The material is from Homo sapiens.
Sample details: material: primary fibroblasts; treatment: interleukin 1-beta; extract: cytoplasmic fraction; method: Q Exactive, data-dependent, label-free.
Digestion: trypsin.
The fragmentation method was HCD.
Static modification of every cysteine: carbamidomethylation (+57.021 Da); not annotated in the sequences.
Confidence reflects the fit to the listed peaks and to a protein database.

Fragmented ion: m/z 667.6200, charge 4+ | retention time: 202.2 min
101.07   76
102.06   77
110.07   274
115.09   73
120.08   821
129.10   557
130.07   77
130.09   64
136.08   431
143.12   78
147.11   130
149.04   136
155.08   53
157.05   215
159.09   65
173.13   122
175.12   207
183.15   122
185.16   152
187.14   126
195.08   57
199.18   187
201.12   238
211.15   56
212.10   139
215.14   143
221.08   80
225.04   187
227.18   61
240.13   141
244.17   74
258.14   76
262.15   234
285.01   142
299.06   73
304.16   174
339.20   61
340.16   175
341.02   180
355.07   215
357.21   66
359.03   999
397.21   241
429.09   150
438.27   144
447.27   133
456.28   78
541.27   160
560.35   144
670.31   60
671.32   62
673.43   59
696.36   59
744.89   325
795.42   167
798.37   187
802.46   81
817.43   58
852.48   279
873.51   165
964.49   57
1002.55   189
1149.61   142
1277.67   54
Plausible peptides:
- EKVVPLADIITPNQFEAELLSGRK	strong, 90%
Formula: C120H199N31O37; Matched intensity: 40%; Source protein: Pyridoxal kinase (PDXK, O00764); Position in protein: 138-161; Species: Homo sapiens; Measured neutral mass: 2666.451 Da; Order not fixed by the main ion series: E1-K2, P5-D8, Q14-F15, A17-E18, S21-R23
Matched peaks: imm. F 120.08; y1-H2O+ 129.10; y13++ 744.89; b8+ 852.48; internal PLAD 397.21; y9+ 1002.55; internal PNQ 340.16; y14++ 795.42; y8+ 873.51; b4-H2O+ 438.27; y5+ 560.35; b2-H2O+ 240.13; y4+ 447.27; y1+ 147.11; b4+ 456.28; a1+ 102.06; imm. Q 101.07; b2+ 258.14; b3+ 357.21; y1-NH3+ 130.09; b3-H2O+ 339.20; y6+ 673.43; y12++ 696.36; y11+ 1277.67